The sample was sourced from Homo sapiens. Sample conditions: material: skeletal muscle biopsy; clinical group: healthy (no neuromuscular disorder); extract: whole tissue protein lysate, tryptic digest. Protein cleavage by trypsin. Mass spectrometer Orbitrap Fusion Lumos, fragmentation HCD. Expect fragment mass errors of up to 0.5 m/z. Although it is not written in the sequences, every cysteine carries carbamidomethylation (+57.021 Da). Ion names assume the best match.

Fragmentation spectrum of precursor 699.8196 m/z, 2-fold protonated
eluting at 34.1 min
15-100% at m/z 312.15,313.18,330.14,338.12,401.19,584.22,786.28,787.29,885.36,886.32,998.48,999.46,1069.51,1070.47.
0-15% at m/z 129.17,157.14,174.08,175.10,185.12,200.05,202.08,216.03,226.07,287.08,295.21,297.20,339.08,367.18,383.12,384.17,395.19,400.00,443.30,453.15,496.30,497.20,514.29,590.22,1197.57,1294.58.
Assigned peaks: {"175.10": "y1", "338.12": "y2", "453.15": "y3", "584.22": "y4", "786.28": "y6", "885.36": "y7", "443.30": "y7 2+", "998.48": "y8", "1069.51": "y9", "1197.57": "y10", "202.08": "b2", "330.14": "b3", "401.19": "b4", "514.29": "b5", "157.14": "y1-H2O", "590.22": "y10-H2O 2+", "185.12": "b2-NH3", "312.15": "b3-H2O", "313.18": "b3-NH3", "383.12": "b4-H2O", "384.17": "b4-NH3", "496.30": "b5-H2O", "497.20": "b5-NH3", "174.08": "a2", "787.29": "y6 isotope", "886.32": "y7 isotope", "999.46": "y8 isotope", "1070.47": "y9 isotope"}
Candidate: NSQALVSDMDYR 99%
Chemical formula: C57H91N17O22S; Error: +0.1 ppm; Backbone bonds with an ion: 9 of 11; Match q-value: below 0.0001; Protein: Nebulin (NEB, P20929); Location: 5772-5783; Neutral mass: 1397.625 Da